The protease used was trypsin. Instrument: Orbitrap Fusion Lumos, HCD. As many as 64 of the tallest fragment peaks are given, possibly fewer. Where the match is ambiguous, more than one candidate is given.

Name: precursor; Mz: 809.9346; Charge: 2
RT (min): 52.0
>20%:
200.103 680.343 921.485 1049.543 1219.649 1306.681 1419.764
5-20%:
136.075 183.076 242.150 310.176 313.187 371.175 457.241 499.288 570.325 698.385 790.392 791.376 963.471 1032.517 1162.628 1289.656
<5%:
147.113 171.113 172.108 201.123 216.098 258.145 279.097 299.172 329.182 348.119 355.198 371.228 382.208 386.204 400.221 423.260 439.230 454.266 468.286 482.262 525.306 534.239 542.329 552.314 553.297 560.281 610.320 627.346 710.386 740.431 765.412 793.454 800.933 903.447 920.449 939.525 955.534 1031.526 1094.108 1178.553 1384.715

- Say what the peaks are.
  147.113 y1, 310.176 y2, 423.260 y3, 680.343 y5, 921.485 y7, 1049.543 y8, 1162.628 y9, 1219.649 y10, 1306.681 y11, 1419.764 y12, 710.386 y12++, 200.103 b2, 313.187 b3, 400.221 b4, 457.241 b5, 570.325 b6, 698.385 b7, 939.525 b9, 791.376 y6-NH3, 1032.517 y8-NH3, 1289.656 y11-NH3, 765.412 y13-H2O++, 183.076 b2-NH3, 382.208 b4-H2O, 439.230 b5-H2O, 552.314 b6-H2O, 553.297 b6-NH3, 793.454 b8-H2O, 172.108 a2, 542.329 a6, 800.933 precursor-H2O++, 171.113 int. GL, 201.123 int. LS, 242.150 int. QL, 258.145 int. LSG, 299.172 int. GLQ, 329.182 int. QLS, 371.175 int. PC(+57.02)L, 371.228 int. LSGL, 386.204 int. QLSG, 534.239 int. PC(+57.02)LY, 136.075 immonium Y

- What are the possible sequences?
  AQLSGLQLQPC(+57.02)LYK (high)

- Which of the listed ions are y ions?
  y1, y2, y3, y5, y7, y8, y9, y10, y11 and y12.

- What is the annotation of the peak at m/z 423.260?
  m/z 423.260 is y3: the last 3 residues (LYK), charge 1+.

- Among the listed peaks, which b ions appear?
  b2, b3, b4, b5, b6, b7 and b9.